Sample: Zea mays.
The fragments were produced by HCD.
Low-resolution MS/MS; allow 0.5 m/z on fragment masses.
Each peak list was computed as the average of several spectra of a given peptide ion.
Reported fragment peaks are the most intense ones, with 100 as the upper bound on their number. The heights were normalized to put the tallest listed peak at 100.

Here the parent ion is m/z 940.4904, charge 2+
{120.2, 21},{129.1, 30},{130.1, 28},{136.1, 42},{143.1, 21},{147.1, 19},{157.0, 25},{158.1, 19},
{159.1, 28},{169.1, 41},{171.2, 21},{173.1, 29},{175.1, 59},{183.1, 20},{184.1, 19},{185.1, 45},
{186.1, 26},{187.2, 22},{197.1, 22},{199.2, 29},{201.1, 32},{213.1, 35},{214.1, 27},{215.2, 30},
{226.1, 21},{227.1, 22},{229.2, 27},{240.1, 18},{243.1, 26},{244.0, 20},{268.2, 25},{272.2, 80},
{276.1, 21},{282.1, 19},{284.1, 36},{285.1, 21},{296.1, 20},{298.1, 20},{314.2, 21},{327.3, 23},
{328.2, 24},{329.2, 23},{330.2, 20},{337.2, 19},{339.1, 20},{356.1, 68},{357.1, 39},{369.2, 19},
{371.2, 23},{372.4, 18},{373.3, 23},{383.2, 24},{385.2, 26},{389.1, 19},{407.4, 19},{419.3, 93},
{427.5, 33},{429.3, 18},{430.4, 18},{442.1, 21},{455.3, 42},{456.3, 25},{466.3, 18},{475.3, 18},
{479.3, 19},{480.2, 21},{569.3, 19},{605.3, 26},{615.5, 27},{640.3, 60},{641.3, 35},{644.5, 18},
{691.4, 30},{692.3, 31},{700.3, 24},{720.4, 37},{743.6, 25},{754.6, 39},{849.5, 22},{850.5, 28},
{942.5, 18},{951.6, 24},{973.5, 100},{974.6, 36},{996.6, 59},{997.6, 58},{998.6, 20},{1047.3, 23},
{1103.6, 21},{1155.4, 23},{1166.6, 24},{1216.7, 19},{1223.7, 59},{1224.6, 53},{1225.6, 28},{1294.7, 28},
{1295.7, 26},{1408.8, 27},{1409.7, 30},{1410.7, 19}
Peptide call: QMLVNAGGIFETTVFPR
Chance of being right: 0.99
Modifications: none; Elemental formula: C85H134N22O24S; Bonds covered: 11 of 16; Order not fixed by the main ion series: Q1-L3, G8-I9, T12-V14
Assignments: 120.2 -> Imm-F, 157.0 -> y1-H2O, 175.1 -> y1, 243.1 -> b2-NH3, 272.2 -> y2, 356.1 -> b3-NH3, 373.3 -> b3, 419.3 -> y3, 455.3 -> b4-NH3, 569.3 -> b5-NH3, 640.3 -> b6-NH3, 720.4 -> y6, 754.6 -> y14++, 849.5 -> y7, 996.6 -> y8, 1166.6 -> y10, 1223.7 -> y11, 1224.6 -> y11 13C, 1294.7 -> y12, 1295.7 -> y12 13C, 1408.8 -> y13